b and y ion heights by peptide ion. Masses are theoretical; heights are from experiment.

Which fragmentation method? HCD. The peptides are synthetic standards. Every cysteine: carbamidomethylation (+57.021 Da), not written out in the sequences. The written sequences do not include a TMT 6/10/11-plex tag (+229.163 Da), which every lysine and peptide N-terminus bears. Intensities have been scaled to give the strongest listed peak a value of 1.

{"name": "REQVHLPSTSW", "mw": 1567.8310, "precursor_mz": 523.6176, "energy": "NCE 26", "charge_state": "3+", "ions": [[205.0972, 0.53, "y1"], [292.1292, 0.41, "y2"], [393.1768, 0.02, "y3"], [440.2535, 0.41, "b5^2"], [496.7956, 1.00, "b6^2"], [545.3220, 0.13, "b7^2"], [577.2617, 0.11, "y5"], [588.8380, 0.37, "b8^2"], [639.3618, 0.54, "b9^2"], [643.3725, 0.02, "b3"], [682.8778, 0.84, "b10^2"], [690.3457, 0.02, "y6"], [742.4409, 0.02, "b4"], [879.4998, 0.08, "b5"], [992.5839, 0.21, "b6"]]}

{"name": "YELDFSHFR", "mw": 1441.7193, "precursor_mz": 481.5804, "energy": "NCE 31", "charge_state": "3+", "ions": [[175.1190, 0.21, "y1"], [230.1268, 0.31, "y3^2"], [273.6428, 0.20, "y4^2"], [322.1874, 0.27, "y2"], [347.1770, 0.26, "y5^2"], [393.2336, 0.17, "b1"], [404.6905, 0.06, "y6^2"], [459.2463, 0.40, "y3"], [522.2761, 0.70, "b2"], [546.2783, 0.58, "y4"], [635.3602, 0.21, "b3"], [693.3467, 0.26, "y5"], [750.3871, 1.00, "b4"], [808.3737, 0.19, "y6"], [897.4556, 0.11, "b5"], [984.4876, 0.07, "b6"]]}

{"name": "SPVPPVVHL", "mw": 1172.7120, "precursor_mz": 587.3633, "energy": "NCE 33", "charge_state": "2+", "ions": [[269.1608, 1.00, "y2"], [317.2022, 0.11, "b1"], [368.2292, 0.13, "y3"], [513.3234, 0.55, "b3"], [521.8160, 0.19, "b8^2"], [564.3504, 0.02, "y5"], [610.3762, 0.03, "b4"], [661.4032, 0.10, "y6"], [806.4974, 0.28, "b6"], [857.5244, 0.01, "y8"], [905.5658, 0.39, "b7"]]}

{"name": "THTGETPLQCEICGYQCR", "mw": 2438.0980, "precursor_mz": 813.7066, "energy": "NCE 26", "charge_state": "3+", "ions": [[175.1190, 0.07, "y1"], [285.1659, 0.02, "b3^2"], [313.6766, 0.02, "b4^2"], [331.2179, 0.02, "b1"], [335.1496, 0.12, "y2"], [378.1979, 0.13, "b5^2"], [422.1654, 0.08, "y6^2"], [428.7217, 0.36, "b6^2"], [463.2082, 0.18, "y3"], [477.2481, 0.17, "b7^2"], [478.7075, 0.06, "y7^2"], [533.7902, 0.39, "b8^2"], [569.3245, 0.07, "b3"], [597.8195, 0.52, "b9^2"], [623.2441, 0.06, "y9^2"], [677.8348, 0.24, "b10^2"], [683.2930, 0.51, "y5"], [687.2734, 0.10, "y10^2"], [742.3561, 0.75, "b11^2"], [755.3885, 0.24, "b5"], [792.3418, 0.50, "y12^2"], [798.8981, 0.28, "b12^2"], [842.8657, 0.07, "y13^2"], [843.3236, 1.00, "y6"], [856.4362, 0.68, "b6"], [878.9135, 0.10, "b13^2"], [907.4241, 0.06, "b14^2"], [953.4890, 0.01, "b7"], [956.4077, 0.46, "y7"], [988.9558, 0.04, "b15^2"], [1052.9851, 0.04, "b16^2"], [1066.5730, 0.28, "b8"], [1085.4503, 0.34, "y8"], [1194.6316, 0.18, "b9"], [1245.4810, 0.60, "y9"], [1354.6622, 0.01, "b10"], [1373.5396, 0.25, "y10"], [1483.7048, 0.03, "b11"], [1486.6235, 0.07, "y11"], [1583.6764, 0.08, "y12"], [1596.7889, 0.02, "b12"]]}

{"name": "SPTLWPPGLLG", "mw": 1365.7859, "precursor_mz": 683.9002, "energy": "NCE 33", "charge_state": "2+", "ions": [[189.1234, 0.06, "y2"], [317.2022, 0.08, "b1"], [456.2816, 0.11, "y5"], [515.3027, 0.06, "b3"], [553.3344, 0.75, "y6"], [628.3867, 0.56, "b4"], [739.4138, 0.02, "y7"], [814.4661, 1.00, "b5"], [911.5188, 0.02, "b6"], [1065.5930, 0.05, "b8"], [1178.6771, 0.04, "b9"]]}

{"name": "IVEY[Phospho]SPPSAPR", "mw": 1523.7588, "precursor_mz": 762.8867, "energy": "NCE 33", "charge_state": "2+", "ions": [[175.1190, 0.14, "y1"], [272.1717, 0.79, "y2"], [343.2088, 0.29, "y3"], [343.2543, 1.00, "b1"], [442.3227, 0.48, "b2"], [527.2936, 0.12, "y5"], [571.3653, 0.34, "b3"], [624.3464, 0.46, "y6"], [711.3784, 0.18, "y7"], [814.3950, 0.20, "b4"], [901.4269, 0.51, "b5"], [954.4081, 0.23, "y8"], [998.4797, 0.05, "b6"], [1083.4507, 0.24, "y9"], [1182.5190, 0.71, "y10"], [1253.6017, 0.15, "b9"], [1350.6544, 0.08, "b10"]]}

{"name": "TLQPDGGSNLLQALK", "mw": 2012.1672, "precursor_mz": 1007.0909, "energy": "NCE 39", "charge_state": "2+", "ions": [[331.2179, 0.74, "b1"], [376.2757, 0.71, "y1"], [444.3019, 0.77, "b2"], [489.3598, 0.33, "y2"], [560.3969, 0.37, "y3"], [572.3605, 1.00, "b3"], [688.4555, 0.24, "y4"], [721.4142, 0.02, "y12^2"], [784.4402, 0.24, "b5"], [785.4435, 0.06, "y13^2"], [801.5396, 0.14, "y5"], [841.4617, 0.03, "b6"], [898.4832, 0.03, "b7"], [914.6236, 0.05, "y6"], [985.5152, 0.03, "b8"], [1028.6665, 0.02, "y7"], [1099.5581, 0.10, "b9"], [1115.6986, 0.02, "y8"], [1172.7201, 0.02, "y9"], [1212.6422, 0.08, "b10"], [1229.7415, 0.11, "y10"], [1325.7262, 0.04, "b11"], [1344.7684, 0.02, "y11"], [1441.8212, 0.10, "y12"], [1453.7848, 0.02, "b12"], [1524.8219, 0.01, "b13"]]}